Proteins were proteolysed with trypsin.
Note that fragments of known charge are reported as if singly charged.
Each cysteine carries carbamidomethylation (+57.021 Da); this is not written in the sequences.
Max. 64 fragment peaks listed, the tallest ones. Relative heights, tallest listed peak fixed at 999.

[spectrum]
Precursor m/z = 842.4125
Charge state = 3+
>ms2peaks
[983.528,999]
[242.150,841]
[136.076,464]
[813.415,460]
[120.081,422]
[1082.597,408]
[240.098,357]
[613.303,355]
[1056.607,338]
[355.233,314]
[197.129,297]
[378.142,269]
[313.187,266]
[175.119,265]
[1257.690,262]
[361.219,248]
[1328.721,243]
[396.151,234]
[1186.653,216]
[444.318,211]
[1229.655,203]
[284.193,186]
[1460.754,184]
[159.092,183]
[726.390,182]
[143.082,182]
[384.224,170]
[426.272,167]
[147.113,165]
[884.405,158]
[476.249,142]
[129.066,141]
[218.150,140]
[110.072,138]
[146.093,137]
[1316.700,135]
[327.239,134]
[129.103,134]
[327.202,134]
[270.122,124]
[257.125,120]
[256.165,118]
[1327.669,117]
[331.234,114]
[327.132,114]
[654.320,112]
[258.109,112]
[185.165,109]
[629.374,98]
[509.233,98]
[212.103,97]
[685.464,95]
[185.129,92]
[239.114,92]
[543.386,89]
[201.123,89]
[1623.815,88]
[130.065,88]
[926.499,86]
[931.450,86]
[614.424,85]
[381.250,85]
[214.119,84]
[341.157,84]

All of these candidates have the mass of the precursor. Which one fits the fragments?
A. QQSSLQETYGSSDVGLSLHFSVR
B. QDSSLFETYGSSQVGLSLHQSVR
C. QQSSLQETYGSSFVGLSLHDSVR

QQSSLQETYGSSFVGLSLHDSVR, listed as C. Matched b and y ions: 7 for A, 2 for B and 14 for C.

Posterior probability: 99%
Annotation: y_9 = 983.53, internal LQ = 242.15, imm. Y = 136.08, y_7 = 813.42, imm. F = 120.08, y_10 = 1082.60, b_2-NH3 = 240.10, y_5 = 613.30, y_1 = 175.12, y_3 = 361.22, y_11 = 1229.66, y_14 = 1460.75, y_6 = 726.39, b_8-H2O = 884.41, y_4 = 476.25, imm. H = 110.07, y_12 = 1316.70, b_2 = 257.13, b_3-NH3 = 327.13, b_6-H2O = 654.32, internal QE = 258.11, b_2-H2O = 239.11, internal SL = 201.12, y_15 = 1623.82, y_8 = 926.50